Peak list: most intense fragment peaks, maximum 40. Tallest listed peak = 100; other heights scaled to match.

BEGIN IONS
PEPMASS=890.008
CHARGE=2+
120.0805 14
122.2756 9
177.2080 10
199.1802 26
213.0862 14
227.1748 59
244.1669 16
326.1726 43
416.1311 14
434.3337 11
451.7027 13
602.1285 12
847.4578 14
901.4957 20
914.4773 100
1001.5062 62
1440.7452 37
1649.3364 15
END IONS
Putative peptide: ILLPDLLSPNC(+57.02)SVLPK
Posterior probability: 0.90
Alternative assignments: none in contention
Modified residues: carbamidomethylation on C11
Chemical formula: C81H139N19O23S
Backbone bonds with an ion: 4 of 15
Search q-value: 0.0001
Protein match: Uncharacterized protein LOC113494787 (LOC113494787, A0A7E5VL76)
Location: 750-765
Order taken from the database: L3-L7, P9-L14, P15-K16
Ions assigned: 199.1802 (a2) | 213.0862 (internal-PD) | 227.1748 (b2) | 244.1669 (y2) | 326.1726 (internal-LPD) | 914.4773 (y8) | 1001.5062 (y9)

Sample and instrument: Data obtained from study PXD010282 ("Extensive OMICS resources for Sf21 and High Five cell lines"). Species in the dataset: Spodoptera frugiperda and Trichoplusia ni. The digesting enzyme was trypsin. These are deconvoluted peaks, so an ion of higher charge, the precursor included, can appear at its 1+ m/z.